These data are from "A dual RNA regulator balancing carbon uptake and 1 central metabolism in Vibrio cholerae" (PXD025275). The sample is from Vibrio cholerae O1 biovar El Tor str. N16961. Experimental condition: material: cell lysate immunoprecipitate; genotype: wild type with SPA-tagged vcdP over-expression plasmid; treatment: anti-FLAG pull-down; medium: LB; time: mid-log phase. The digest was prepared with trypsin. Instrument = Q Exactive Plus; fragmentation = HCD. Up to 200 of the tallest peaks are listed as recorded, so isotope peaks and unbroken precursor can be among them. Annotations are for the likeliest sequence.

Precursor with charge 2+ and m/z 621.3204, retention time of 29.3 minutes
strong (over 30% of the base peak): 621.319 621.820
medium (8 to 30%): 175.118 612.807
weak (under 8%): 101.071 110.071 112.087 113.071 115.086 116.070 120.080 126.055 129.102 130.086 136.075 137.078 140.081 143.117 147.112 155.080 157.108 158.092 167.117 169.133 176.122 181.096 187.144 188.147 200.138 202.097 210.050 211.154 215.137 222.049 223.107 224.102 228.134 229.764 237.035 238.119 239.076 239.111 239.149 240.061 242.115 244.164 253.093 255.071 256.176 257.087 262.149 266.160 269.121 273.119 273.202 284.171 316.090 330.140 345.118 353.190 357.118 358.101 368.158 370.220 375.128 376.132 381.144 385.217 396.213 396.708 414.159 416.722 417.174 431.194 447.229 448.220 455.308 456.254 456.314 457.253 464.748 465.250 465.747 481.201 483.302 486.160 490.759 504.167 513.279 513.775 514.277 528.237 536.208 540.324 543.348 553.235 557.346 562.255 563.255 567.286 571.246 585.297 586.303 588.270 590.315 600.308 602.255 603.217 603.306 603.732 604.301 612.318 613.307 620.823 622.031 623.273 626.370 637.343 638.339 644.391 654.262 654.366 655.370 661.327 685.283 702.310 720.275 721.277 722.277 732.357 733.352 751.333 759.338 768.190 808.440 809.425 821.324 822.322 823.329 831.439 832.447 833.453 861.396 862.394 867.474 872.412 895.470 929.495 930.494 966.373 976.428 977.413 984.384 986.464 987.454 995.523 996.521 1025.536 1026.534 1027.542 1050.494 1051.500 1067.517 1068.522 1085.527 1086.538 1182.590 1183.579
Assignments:
  175.118 y1 +R
  588.270 y6
  702.310 y7 +N
  759.338 y8 +G
  872.412 y9 +I
  986.464 y10 +N
  1085.527 y11 +V
  256.176 b2 +RV
  370.220 b3 +N
  483.302 b4 +I
  540.324 b5 +G
  654.366 b6 +N
  808.440 b8 +PG
  895.470 b9 +S
  1067.517 b11 +GD
  157.108 y1-18
  158.092 y1-17
  273.119 y2-17
  330.140 y3-17
  417.174 y4-17
  571.246 y6-17
  685.283 y7-17
  239.149 b2-17
  353.190 b3-17
  637.343 b6-17
  396.213 b8-17(2+)
  1050.494 b11-17
  455.308 a4
  626.370 a6
  867.474 a9
  612.318 parent-18(2+)
  612.807 parent-17(2+)
  621.319 parent(2+)
  155.080 int PG
  200.138 int NI-28
  224.102 int PGS-18
  228.134 int NI
  242.115 int PGS
  269.121 int GNP
  414.159 int PGSGD
  112.087 immonium R-17
  176.122 y1+i
  456.314 a4+i
  613.307 parent-17(2+)+i
  621.820 parent(2+)+i
  655.370 b6+i
  1051.500 b11-17+i
  1068.522 b11+i
  1086.538 y11+i
Proposed sequence: RVNIGNPGSGDR (confidence 99%)
PTMs: none
Calculated mass: 1240.6272 Da
Share of listed intensity explained: 73%
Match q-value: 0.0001
From protein: Immunogenic protein (VC_0430, Q9KUT5)
Position in protein: 147-158
Precursor neutral mass: 1240.626 Da
Residues whose order the peaks leave open: P7-G8, G10-D11